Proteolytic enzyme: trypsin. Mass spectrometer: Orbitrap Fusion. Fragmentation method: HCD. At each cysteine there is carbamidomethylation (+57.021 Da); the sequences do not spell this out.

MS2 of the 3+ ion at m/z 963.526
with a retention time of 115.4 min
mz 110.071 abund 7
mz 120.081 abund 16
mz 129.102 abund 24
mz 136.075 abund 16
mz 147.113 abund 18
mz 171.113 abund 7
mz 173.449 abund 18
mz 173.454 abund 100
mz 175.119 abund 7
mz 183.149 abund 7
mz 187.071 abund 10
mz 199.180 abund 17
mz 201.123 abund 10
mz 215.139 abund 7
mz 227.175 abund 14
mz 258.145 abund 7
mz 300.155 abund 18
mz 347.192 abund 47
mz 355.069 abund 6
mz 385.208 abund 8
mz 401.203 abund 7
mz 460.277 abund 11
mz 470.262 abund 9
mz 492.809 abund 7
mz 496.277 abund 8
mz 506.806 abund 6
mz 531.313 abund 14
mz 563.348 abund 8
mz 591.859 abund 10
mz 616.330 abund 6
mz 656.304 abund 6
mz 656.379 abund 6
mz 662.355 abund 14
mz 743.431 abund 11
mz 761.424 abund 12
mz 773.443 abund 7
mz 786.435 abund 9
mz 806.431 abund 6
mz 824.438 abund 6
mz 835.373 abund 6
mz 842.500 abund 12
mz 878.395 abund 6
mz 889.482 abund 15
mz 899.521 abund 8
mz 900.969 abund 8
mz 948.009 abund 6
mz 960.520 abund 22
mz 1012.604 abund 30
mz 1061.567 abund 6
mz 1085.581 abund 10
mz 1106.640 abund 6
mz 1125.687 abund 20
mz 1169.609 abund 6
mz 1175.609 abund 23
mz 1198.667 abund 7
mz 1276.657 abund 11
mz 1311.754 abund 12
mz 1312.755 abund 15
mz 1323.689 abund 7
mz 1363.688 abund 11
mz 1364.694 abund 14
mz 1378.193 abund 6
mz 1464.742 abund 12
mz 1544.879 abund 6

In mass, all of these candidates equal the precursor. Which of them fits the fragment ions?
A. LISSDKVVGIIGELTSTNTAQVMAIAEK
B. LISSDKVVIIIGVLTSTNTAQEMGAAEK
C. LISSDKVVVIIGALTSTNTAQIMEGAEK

LISSDKVVGIIGELTSTNTAQVMAIAEK, listed as A. Ion types: b and y; matched: 24 for A, 5 for B and 5 for C.

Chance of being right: 0.99
Explained peaks: 129.102 y1-18 | 147.113 y1 | 171.113 internal GI | 187.071 internal GE | 199.180 a2 | 201.123 internal IS | 215.139 internal LT | 227.175 b2 | 258.145 y2-18 | 300.155 internal IGE | 347.192 y3 | 385.208 internal AIAE | 401.203 internal GELT | 460.277 y4 | 506.806 b10^2 | 531.313 y5 | 563.348 b11^2 | 591.859 b12^2 | 656.379 b13^2 | 662.355 y6 | 743.431 b7 | 761.424 y7 | 842.500 b8 | 889.482 y8 | 899.521 b9 | 960.520 y9 | 1012.604 b10 | 1061.567 y10 | 1125.687 b11 | 1175.609 y11 | 1276.657 y12 | 1311.754 b13 | 1312.755 b13 13C | 1363.688 y13 | 1364.694 y13 13C | 1464.742 y14